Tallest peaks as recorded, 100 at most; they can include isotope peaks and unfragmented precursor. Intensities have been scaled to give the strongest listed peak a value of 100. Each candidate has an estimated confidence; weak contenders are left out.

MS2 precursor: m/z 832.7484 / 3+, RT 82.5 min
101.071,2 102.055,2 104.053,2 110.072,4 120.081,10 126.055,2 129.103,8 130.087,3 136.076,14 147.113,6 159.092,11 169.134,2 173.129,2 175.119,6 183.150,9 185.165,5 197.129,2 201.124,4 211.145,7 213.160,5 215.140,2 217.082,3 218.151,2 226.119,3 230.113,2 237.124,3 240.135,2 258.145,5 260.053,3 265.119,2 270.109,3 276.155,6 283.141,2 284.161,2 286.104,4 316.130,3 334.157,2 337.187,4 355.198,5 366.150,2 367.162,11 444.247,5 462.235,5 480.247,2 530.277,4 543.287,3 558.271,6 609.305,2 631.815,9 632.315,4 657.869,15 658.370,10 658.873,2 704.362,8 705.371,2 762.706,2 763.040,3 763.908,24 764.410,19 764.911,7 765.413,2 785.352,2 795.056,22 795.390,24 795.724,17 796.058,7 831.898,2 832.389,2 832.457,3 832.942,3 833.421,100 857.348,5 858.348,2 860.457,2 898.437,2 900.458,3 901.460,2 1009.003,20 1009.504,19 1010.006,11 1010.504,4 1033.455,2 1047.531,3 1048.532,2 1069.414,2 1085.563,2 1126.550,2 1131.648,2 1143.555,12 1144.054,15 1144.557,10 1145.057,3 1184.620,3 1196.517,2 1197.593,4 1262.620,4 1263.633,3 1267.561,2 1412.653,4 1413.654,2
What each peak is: y1 +R (175.119), y11^2 (657.869), y13^2 +PD (763.908), y17^2 (1009.003), y20^2 +PGD (1143.555), y20^3 (762.706), y21^3 +P (795.056), b2 +IP (211.145), b5 +PGD (480.247), y4-17 (530.277), b5-18 (462.235), a2 (183.150), int PGD (270.109), int PPGD (367.162), imm(Q) (101.071), imm(M) (104.053), imm(F) (120.081), y11^2 13C (658.370), y11^2 13C2 (658.873), y20^3 13C (763.040), y13^2 13C (764.410), y13^2 13C2 (764.911), y13^2 13C3 (765.413), y21^3 13C (795.390), y21^3 13C2 (795.724), y21^3 13C3 (796.058), y17^2 13C (1009.504), y17^2 13C2 (1010.006), y17^2 13C3 (1010.504), y20^2 13C (1144.054), y20^2 13C2 (1144.557), y20^2 13C3 (1145.057)
Top hit: IPPGDPMFDPDQRGDVVLPFQR
Posterior probability: 0.90
Molecular formula: C112H170N30O33S
Monoisotopic mass: 2495.2267 Da
Precursor error: -1.3 ppm
Source protein: Dual oxidase 1 (DUOX1, Q9NRD9)
Position in protein: 127-148
Organism: Homo sapiens
Neutral mass: 2495.223 Da

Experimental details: The biological material was derived from Homo sapiens. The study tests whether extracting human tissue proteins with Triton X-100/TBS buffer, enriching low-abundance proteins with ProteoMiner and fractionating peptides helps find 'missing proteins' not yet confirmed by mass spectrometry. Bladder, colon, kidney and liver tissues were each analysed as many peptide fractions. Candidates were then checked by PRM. Sample details: material: bladder tissue; method: LC-MS/MS, Q Exactive HF. The proteins were cleaved with trypsin. Fragmentation was done with HCD.